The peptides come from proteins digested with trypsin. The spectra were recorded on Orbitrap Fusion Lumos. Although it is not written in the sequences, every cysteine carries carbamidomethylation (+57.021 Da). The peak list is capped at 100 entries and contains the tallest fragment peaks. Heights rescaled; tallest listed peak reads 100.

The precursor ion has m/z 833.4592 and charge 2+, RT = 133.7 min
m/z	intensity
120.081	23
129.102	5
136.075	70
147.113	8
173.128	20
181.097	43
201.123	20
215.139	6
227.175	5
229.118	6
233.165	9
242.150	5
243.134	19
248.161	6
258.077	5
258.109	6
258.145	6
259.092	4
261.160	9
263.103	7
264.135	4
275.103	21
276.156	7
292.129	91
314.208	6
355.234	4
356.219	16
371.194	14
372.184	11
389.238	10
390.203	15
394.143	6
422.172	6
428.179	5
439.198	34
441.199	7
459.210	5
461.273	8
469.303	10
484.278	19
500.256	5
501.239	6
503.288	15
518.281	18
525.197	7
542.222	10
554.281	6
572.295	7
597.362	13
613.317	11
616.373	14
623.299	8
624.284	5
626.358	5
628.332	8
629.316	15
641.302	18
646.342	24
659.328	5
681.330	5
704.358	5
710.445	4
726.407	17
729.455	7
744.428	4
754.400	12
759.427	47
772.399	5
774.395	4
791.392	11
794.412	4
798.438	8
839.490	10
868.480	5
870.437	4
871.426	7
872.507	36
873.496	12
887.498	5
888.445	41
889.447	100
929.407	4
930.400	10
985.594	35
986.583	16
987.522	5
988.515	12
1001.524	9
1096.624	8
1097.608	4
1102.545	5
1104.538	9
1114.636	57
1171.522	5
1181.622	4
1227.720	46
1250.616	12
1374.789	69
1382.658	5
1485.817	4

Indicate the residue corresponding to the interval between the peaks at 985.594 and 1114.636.
The difference is 129.042, which corresponds to glutamate (E), residue mass 129.043.

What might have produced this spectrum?
YQFLEILLQEIEK - 99%

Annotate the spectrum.
120.081 Imm-F
129.102 y1-H2O
136.075 Imm-Y
147.113 y1
215.139 internal-LE-CO
227.175 internal-IL
233.165 internal-FL-CO
242.150 internal-LQ
243.134 internal-LE
258.109 internal-QE
258.145 y2-H2O
261.160 internal-FL
264.135 a2
275.103 b2-NH3
276.156 y2
292.129 b2
355.234 internal-LLQ
356.219 internal-LEI
371.194 internal-LQE
389.238 y3
390.203 internal-FLE
422.172 b3-NH3
439.198 b3
469.303 internal-LEIL
484.278 internal-LLQE
503.288 internal-FLEI
518.281 y4
628.332 y5-H2O
629.316 y5-NH3
646.342 y5
681.330 b5
759.427 y6
794.412 b6
872.507 y7
985.594 y8
1096.624 y9-H2O
1097.608 y9-NH3
1114.636 y9
1227.720 y10
1374.789 y11
1485.817 y12-NH3